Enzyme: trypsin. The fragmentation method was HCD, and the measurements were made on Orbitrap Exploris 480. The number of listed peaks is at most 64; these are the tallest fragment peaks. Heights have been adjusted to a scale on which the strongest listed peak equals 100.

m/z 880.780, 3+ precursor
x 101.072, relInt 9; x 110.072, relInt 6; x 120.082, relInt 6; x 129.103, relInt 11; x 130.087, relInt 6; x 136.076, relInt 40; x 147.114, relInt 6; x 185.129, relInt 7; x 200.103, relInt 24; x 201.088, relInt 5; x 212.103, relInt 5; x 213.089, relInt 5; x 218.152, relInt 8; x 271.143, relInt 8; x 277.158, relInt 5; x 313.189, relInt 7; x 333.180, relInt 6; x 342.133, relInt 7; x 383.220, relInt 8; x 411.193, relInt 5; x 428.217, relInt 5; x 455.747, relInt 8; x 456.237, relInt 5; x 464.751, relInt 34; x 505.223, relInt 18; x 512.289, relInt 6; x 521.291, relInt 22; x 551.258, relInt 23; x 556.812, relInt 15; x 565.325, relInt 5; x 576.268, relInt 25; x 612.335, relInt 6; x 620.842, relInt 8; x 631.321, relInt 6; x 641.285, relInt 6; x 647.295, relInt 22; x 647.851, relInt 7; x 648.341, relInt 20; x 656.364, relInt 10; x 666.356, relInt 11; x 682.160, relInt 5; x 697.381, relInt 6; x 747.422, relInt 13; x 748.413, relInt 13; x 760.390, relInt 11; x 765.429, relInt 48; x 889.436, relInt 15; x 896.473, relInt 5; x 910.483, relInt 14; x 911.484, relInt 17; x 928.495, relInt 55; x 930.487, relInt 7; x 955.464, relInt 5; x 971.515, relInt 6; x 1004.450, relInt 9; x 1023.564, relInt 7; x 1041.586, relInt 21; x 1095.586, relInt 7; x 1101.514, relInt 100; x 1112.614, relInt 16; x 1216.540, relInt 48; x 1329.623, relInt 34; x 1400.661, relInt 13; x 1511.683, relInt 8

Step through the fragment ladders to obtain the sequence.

The precursor at m/z 880.780 with charge 3+ has a neutral mass of 2639.318 Da.

The y ions, taken from the C-terminus, build up from water plus a proton (19.018):
y1 147.114: +128.096 = K
y2 218.152: +71.038 = A
y3 333.180: +115.028 = D
y5 505.223: +172.043 = maybe D + G; order not shown
y6 576.268: +71.045 = A
y7 647.295: +71.027 = A
y8 760.390: +113.095 = L/I
y9 889.436: +129.046 = E
y10 1004.450: +115.014 = D
y11 1101.514: +97.064 = P
y12 1216.540: +115.026 = D
y13 1329.623: +113.083 = L/I
y14 1400.661: +71.038 = A
End of the y ladder to MH+: 1239.66 = a stretch that the mass alone does not identify

b ions, from the N-terminus, starting at a proton (1.007):
b? 666.356: +665.349 = a stretch that the mass alone does not identify
b? 765.429: +99.073 = V
b? 928.495: +163.066 = Y
b? 1041.586: +113.091 = L/I
b? 1112.614: +71.028 = A

The complement of y 1400.661 lies 128.06 from b 1112.614: Q

Reading, N- to C-terminus: [gap 665.349]VYLAQALDPDELAA[gap 172.043]DAK (unresolved stretches are given as masses). Each L may be isoleucine.

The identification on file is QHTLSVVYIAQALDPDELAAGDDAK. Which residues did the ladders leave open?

665.349: QHTLSV, 665.350 by calculation
172.043: GD, 172.048 by calculation
The peptide's calculated mass is 2639.308 Da.

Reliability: high, 99%
Assigned peaks:
147.11 → y1
218.15 → y2
333.18 → y3
505.22 → y5
576.27 → y6
647.30 → y7
760.39 → y8
889.44 → y9
1004.45 → y10
1101.51 → y11
551.26 → y11 2+
1216.54 → y12
1329.62 → y13
1400.66 → y14
666.36 → b6
765.43 → b7
383.22 → b7 2+
928.50 → b8
464.75 → b8 2+
1041.59 → b9
521.29 → b9 2+
1112.61 → b10
556.81 → b10 2+
620.84 → b11 2+
656.36 → b12 2+
129.10 → y1-H2O
130.09 → y1-NH3
1511.68 → y15-NH3
648.34 → b6-H2O
747.42 → b7-H2O
748.41 → b7-NH3
910.48 → b8-H2O
911.48 → b8-NH3
455.75 → b8-H2O 2+
456.24 → b8-NH3 2+
1023.56 → b9-H2O
512.29 → b9-H2O 2+
1095.59 → b10-NH3
612.34 → b11-NH3 2+
647.85 → b12-NH3 2+
101.07 → a1
185.13 → internal-IA
200.10 → internal-AQ
213.09 → internal-DP
271.14 → internal-AQA
277.16 → internal-YI
313.19 → internal-IAQ
342.13 → internal-PDE
428.22 → internal-QALD
110.07 → Imm-H
136.08 → Imm-Y